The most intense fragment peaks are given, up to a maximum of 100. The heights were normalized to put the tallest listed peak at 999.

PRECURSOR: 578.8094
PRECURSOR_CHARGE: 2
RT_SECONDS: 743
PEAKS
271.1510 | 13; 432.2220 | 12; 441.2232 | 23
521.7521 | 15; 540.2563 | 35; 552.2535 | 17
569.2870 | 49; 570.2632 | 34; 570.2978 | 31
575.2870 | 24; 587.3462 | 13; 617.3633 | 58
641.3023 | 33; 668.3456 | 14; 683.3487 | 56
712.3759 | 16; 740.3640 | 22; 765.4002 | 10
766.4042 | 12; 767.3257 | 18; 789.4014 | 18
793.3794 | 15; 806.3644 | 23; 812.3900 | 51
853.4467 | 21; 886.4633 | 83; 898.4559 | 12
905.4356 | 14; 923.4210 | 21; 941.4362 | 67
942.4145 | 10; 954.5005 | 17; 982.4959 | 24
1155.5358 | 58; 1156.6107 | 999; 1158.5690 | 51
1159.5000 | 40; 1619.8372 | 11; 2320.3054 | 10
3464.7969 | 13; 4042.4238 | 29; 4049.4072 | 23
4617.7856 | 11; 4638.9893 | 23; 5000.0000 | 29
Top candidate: NRPGDTVLER
Reliability: very high
Calculated monoisotopic mass: 1155.5996 Da
Mass error: +4.0 ppm
Matched intensity: 63%
Backbone bonds with an ion: 7 of 9
Precursor neutral mass: 1155.604 Da
Order not shown by the fragments: N1-R2, G4-D5
Explained peaks: {"b2": 271.1510, "b5": 540.2563, "parent-NH3++": 570.2978, "y5": 617.3633, "b6": 641.3023, "a7": 712.3759, "b7": 740.3640, "y7": 789.4014, "b8": 853.4467, "y8": 886.4633, "a9": 954.5005, "b9": 982.4959, "parent": 1156.6107}

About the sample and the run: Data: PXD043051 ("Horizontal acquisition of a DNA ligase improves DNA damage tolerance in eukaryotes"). Material from Adineta vaga was analysed. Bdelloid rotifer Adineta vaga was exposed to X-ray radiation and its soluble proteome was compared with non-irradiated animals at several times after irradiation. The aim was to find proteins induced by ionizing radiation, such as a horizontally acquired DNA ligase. Sample details: material: whole animal soluble protein extract. Cleaved with trypsin. Mass spectrometer: timsTOF Pro.